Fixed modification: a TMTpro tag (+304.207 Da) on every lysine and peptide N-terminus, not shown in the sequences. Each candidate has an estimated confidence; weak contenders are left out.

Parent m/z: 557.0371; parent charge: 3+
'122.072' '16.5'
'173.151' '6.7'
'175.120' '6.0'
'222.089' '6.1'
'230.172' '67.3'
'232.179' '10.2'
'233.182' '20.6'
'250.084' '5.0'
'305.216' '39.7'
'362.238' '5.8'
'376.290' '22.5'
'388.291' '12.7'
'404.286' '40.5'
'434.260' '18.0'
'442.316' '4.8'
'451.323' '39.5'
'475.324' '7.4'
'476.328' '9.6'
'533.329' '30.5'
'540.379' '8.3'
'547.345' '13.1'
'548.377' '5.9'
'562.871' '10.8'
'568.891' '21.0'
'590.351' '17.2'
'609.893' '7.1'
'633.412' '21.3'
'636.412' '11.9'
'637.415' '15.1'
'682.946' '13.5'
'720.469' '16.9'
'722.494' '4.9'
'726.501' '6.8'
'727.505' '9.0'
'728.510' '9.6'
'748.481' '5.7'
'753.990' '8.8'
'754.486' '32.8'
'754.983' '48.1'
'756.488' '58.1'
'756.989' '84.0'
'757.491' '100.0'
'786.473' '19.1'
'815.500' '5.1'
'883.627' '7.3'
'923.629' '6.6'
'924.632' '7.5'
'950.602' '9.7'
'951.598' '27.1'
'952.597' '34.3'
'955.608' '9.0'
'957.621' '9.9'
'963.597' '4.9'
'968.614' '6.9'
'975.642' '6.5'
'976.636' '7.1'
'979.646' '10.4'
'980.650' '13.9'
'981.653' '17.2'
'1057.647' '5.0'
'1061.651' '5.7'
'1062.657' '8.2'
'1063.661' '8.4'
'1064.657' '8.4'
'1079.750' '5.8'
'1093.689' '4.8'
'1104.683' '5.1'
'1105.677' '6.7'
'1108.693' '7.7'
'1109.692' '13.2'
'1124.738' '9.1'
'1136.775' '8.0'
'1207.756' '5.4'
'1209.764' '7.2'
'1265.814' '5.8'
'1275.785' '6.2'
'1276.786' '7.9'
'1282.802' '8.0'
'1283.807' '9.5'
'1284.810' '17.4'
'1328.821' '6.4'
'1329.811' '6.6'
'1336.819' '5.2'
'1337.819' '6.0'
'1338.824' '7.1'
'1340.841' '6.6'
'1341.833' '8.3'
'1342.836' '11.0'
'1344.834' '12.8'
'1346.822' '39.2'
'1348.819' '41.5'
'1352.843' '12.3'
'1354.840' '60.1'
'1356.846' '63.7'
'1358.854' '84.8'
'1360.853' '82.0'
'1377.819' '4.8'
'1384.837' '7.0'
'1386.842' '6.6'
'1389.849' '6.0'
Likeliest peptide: VEGPVKK, 90%
Modified residues: only the fixed ones
Error: +8.3 ppm
Matched intensity: 17%
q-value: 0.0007
Protein match: Pyridoxine-5'-phosphate oxidase (Pnpo, Q91XF0)
Position in protein: 142-148
Protein's organism: Mus musculus
Order not shown by the fragments: P4-V5
Explained peaks: 305.22: whole tag, 376.29: a(1), 404.29: b(1), 442.32: y(2)^2, 451.32: y(1), 533.33: b(2), 540.38: y(4)^2, 568.89: y(5)^2, 590.35: b(3), 609.89: b(6)^2, 633.41: y(6)^2, 786.47: b(5), 883.63: y(2), 1079.75: y(4), 1136.78: y(5), 1265.81: y(6)

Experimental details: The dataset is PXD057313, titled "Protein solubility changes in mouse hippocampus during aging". The material is from Mus musculus. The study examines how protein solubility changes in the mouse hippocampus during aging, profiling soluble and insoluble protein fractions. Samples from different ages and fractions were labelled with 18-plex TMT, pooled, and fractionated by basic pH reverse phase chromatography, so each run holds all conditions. Sample details: run type: fraction series; material: hippocampus; fraction: 8. For digestion, trypsin was used. Acquisition: HCD on Orbitrap Exploris 480.